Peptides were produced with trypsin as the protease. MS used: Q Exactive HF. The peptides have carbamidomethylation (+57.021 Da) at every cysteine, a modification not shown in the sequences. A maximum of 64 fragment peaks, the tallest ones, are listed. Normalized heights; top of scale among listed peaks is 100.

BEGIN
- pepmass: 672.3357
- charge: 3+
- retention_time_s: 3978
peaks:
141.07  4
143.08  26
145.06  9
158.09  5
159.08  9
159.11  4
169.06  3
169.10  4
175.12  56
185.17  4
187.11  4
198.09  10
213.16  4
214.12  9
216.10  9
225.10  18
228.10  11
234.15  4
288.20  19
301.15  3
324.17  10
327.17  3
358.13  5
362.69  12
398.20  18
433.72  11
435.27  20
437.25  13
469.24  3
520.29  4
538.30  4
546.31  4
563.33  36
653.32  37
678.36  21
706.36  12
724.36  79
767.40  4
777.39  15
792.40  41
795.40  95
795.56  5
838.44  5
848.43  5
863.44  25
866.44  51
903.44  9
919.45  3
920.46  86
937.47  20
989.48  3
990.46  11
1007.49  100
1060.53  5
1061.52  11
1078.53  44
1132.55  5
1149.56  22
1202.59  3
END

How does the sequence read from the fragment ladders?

Precursor: m/z 672.3357; charge: 3+; neutral mass: 2013.985 Da.

From a start of water plus a proton (19.018), the y ions read from the C-terminal end:
y1 175.12: +156.10 = R
y2 288.20: +113.08 = L/I
y3 435.27: +147.07 = F
y4 563.33: +128.06 = Q
y5 678.36: +115.03 = D
y6 792.40: +114.04 = N
y7 863.44: +71.04 = A
y8 920.46: +57.02 = G
y9 1007.49: +87.03 = S
y10 1078.53: +71.04 = A
y11 1149.56: +71.03 = A
Gap between the last y ion and the whole peptide (MH+): 865.43 = an unread stretch

b series, read from the N-terminus, beginning at a proton (1.007):
b2 225.10: +224.09 = a gap that fits H + S (order open)
b3 324.17: +99.07 = V
b4 437.25: +113.08 = L/I
b5 538.30: +101.05 = T
b6 653.32: +115.02 = D
b7 724.36: +71.04 = A
b8 795.40: +71.04 = A
b9 866.44: +71.04 = A
b10 937.47: +71.03 = A

That gives {224.09}VLTDAAAAASGANDQFLR; these steps do not settle the rest. I and L are not distinguished.

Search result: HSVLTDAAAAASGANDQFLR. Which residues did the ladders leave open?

HS weighs 224.091, for the gap of 224.09.
The peptide's calculated mass is 2013.987 Da.

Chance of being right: 99%
Identified fragments: 141.07 -> int. AS-H2O | 143.08 -> int. AA | 145.06 -> int. SG | 158.09 -> y1-NH3 | 159.08 -> int. AS | 159.11 -> int. SV-CO | 169.10 -> int. SV-H2O | 175.12 -> y1 | 185.17 -> int. VL-CO | 187.11 -> int. SV | 198.09 -> int. ASG-H2O | 213.16 -> int. VL | 214.12 -> int. AAA | 216.10 -> int. ASG | 225.10 -> b2 | 288.20 -> y2 | 324.17 -> b3 | 327.17 -> b6 2+ | 358.13 -> int. NDQ | 362.69 -> b7 2+ | 398.20 -> b8 2+ | 433.72 -> b9 2+ | 435.27 -> y3 | 437.25 -> b4 | 469.24 -> b10 2+ | 520.29 -> b5-H2O | 538.30 -> b5 | 546.31 -> y4-NH3 | 563.33 -> y4 | 653.32 -> b6 | 678.36 -> y5 | 706.36 -> b7-H2O | 724.36 -> b7 | 777.39 -> b8-H2O | 792.40 -> y6 | 795.40 -> b8 | 838.44 -> a9 | 848.43 -> b9-H2O | 863.44 -> y7 | 866.44 -> b9 | 903.44 -> y8-NH3 | 919.45 -> b10-H2O | 920.46 -> y8 | 937.47 -> b10 | 989.48 -> y9-H2O | 990.46 -> y9-NH3 | 1007.49 -> y9 | 1078.53 -> y10 | 1132.55 -> y11-NH3 | 1149.56 -> y11 | 1202.59 -> y12-H2O